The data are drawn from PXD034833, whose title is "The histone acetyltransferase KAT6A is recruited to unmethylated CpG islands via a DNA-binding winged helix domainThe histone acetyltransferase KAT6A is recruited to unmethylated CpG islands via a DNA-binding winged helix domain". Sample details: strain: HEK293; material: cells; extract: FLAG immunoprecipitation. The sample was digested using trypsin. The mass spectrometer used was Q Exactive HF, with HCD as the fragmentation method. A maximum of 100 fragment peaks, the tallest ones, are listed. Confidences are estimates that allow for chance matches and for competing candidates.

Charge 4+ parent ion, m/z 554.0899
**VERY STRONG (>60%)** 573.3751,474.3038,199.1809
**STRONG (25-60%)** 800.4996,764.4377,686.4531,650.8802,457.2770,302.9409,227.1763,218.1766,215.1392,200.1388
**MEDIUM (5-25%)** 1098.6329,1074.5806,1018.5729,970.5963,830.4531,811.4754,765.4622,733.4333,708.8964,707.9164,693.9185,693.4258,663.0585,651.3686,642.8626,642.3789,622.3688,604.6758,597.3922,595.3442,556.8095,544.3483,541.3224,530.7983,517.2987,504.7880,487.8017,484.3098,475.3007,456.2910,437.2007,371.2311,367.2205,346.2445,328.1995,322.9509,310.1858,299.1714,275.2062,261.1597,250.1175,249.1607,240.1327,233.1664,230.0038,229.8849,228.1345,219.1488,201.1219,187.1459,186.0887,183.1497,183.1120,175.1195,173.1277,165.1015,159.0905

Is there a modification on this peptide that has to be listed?
No.

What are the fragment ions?
275.2062  y2
346.2445  y3
474.3038  y4
573.3751  y5
686.4531  y6
800.4996  y7
970.5963  y9
663.0585  y17+++
227.1763  b2
484.3098  b4
597.3922  b5
622.3688  b10++
650.8802  b11++
764.4377  b13++
456.2910  y4-H2O
457.2770  y4-NH3
541.3224  y10-NH3++
1098.6329  b9-NH3
642.3789  b11-NH3++
199.1809  a2
200.1388  internal-AK
228.1345  internal-IN
299.1714  internal-IQG

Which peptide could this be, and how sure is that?
LIKEIKNYIQGINLVQAKK (prob. 0.99)